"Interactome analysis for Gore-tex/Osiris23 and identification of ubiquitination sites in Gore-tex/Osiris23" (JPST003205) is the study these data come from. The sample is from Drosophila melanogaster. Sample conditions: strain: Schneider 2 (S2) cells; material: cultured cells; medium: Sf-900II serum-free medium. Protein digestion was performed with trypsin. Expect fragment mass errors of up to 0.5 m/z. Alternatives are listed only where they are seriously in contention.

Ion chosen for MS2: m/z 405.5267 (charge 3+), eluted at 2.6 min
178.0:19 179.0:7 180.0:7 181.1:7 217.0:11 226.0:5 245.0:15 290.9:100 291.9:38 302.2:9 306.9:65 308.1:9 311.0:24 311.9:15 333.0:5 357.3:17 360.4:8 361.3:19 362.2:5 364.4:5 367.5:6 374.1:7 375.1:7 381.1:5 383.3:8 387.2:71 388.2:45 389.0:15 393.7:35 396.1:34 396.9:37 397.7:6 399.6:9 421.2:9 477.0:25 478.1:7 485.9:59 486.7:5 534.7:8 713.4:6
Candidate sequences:
1. DEEKPSSSHAK [likely, 80%]
Fragment assignments: 178.0 y3^2, 217.0 a2, 245.0 b2, 357.3 y7^2, 374.1 b3, 387.2 b7^2, 399.6 precursor-18^3, 421.2 y8^2, 477.0 y9-18^2, 485.9 y9^2, 534.7 b10^2, 713.4 y7